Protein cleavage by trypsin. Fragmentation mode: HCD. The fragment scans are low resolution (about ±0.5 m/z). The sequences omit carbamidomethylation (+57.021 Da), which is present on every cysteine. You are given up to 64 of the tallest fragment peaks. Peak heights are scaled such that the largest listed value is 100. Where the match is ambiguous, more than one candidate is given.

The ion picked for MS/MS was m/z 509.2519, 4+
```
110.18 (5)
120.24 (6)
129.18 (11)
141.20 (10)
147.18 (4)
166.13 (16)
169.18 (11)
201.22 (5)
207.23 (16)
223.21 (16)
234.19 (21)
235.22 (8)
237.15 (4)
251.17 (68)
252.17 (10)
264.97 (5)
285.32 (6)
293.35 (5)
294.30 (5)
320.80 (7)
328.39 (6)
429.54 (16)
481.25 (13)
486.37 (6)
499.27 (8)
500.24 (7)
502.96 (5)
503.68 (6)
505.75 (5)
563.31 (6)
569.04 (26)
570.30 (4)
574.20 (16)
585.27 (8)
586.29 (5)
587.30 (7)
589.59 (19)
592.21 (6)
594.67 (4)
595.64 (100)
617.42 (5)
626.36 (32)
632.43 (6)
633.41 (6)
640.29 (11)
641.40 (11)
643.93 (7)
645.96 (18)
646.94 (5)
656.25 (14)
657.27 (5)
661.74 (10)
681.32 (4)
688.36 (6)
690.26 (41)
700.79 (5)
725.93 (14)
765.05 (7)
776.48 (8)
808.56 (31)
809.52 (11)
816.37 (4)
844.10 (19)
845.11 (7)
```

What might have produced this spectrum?
1. LHPASGADSKDWLAGPHM[Oxidation]K | almost certain

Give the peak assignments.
[(147.18, "y1"), (585.27, "y5"), (656.25, "y6"), (429.54, "y11^3"), (700.79, "y12^2"), (765.05, "y14^2"), (808.56, "y15^2"), (844.10, "y16^2"), (595.64, "y17^3"), (251.17, "b2"), (563.31, "b6"), (633.41, "b12^2"), (690.26, "b13^2"), (129.18, "y1-18"), (223.21, "a2"), (110.18, "imm(H)"), (657.27, "y6 M+1")]